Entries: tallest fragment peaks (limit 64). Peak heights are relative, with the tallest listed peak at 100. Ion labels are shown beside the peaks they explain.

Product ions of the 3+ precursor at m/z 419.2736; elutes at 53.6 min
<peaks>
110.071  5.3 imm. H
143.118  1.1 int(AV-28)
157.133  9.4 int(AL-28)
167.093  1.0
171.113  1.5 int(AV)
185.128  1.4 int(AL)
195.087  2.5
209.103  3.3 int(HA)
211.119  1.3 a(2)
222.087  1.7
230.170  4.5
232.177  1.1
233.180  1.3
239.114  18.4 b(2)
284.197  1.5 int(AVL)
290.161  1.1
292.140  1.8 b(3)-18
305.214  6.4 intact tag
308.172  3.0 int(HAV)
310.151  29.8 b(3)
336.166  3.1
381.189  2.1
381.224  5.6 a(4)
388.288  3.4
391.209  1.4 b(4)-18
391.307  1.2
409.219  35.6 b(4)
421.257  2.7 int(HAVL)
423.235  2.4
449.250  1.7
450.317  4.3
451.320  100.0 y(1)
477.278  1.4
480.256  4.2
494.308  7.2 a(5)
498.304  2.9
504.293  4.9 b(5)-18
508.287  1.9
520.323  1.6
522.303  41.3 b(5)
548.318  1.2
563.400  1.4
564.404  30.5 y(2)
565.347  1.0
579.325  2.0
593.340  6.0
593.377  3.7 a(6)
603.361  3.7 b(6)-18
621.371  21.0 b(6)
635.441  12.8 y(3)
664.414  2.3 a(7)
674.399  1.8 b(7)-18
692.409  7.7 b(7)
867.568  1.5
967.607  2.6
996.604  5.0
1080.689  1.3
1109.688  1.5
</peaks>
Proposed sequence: THAVLVALK[TMTpro] (secure)
Calculated monoisotopic mass: 1254.7984 Da | Intensity explained: 85% | Cleavages seen: 7 of 8 | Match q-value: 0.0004 | Taxon: Rattus norvegicus | Precursor neutral mass: 1254.799 Da

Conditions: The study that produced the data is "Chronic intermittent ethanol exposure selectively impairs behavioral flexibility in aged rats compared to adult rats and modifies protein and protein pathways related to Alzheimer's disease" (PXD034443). The sample derives from Rattus norvegicus. Digestion of the proteins employed trypsin. The instrument used was Q Exactive HF.